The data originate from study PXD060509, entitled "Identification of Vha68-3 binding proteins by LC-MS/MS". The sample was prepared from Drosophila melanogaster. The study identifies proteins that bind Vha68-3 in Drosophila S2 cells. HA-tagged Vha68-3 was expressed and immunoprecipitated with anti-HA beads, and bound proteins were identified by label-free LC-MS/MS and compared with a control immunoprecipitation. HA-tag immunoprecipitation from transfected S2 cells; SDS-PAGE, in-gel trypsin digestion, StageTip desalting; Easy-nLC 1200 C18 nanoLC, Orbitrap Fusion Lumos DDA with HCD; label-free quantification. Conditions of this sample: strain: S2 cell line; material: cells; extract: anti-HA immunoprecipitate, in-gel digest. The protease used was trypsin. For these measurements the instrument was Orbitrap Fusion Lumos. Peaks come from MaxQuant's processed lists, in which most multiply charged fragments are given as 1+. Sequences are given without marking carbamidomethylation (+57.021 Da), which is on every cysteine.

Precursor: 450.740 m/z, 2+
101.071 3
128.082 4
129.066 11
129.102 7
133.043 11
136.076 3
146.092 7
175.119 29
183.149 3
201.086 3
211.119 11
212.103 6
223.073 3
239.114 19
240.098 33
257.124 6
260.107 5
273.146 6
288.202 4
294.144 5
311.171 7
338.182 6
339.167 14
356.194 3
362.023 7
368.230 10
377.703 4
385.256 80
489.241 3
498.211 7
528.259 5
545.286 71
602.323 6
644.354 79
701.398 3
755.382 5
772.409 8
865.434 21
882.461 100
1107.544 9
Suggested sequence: QQVCPIR [very strong, 99%]
Mods: only the fixed ones
Intensity explained: 64%
Backbone bonds with an ion: 6 of 6
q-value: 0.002
Neutral mass: 899.465 Da
Fragment matches:
175.12,y1
288.20,y2
385.26,y3
545.29,y4
273.15,y4++
644.35,y5
772.41,y6
257.12,b2
356.19,b3
368.23,y3-NH3
528.26,y4-NH3
755.38,y6-NH3
239.11,b2-H2O
240.10,b2-NH3
338.18,b3-H2O
339.17,b3-NH3
498.21,b4-H2O
101.07,a1
260.11,int(VC)
133.04,C(cam) immonium